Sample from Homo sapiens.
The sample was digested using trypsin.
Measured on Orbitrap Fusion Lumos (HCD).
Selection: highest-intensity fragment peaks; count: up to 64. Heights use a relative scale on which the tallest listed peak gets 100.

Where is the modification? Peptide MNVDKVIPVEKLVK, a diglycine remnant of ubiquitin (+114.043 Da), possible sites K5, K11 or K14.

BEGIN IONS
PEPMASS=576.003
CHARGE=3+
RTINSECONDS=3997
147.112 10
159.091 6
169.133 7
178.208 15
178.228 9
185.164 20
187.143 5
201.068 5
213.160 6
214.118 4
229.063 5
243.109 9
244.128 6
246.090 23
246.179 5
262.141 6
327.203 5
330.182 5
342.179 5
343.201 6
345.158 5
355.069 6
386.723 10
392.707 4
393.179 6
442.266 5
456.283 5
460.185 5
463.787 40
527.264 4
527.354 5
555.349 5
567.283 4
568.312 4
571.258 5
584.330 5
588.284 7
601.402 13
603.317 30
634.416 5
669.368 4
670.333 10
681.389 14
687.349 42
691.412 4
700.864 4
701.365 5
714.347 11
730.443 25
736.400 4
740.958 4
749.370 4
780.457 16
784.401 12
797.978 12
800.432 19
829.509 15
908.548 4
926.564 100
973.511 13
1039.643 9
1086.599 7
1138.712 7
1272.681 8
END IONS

Evidence: y1 at 147.112 and y2 at 246.179. Fits K11. Does not fit K14. Fits K11, not K5: y7^2+ at 463.787, b6 at 687.349 and y7 at 926.564. Modification site K11, peptide MNVDKVIPVEK(gg)LVK.

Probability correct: 95%
Fragment assignments: 147.112 is y1 | 246.179 is y2 | 601.402 is y4 | 730.443 is y5 | 829.509 is y6 | 926.564 is y7 | 463.787 is y7^2+ | 1039.643 is y8 | 1138.712 is y9 | 740.958 is y12^2+ | 797.978 is y13^2+ | 246.090 is b2 | 345.158 is b3 | 460.185 is b4 | 588.284 is b5 | 687.349 is b6 | 800.432 is b7 | 908.548 is y7-H2O | 229.063 is b2-NH3 | 571.258 is b5-NH3 | 185.164 is internal VI-CO | 213.160 is internal VI | 214.118 is internal NV | 244.128 is internal DK | 442.266 is internal VDKV | 456.283 is internal DKVI | 681.389 is internal PVEK(gg)L | 780.457 is internal PVEK(gg)LV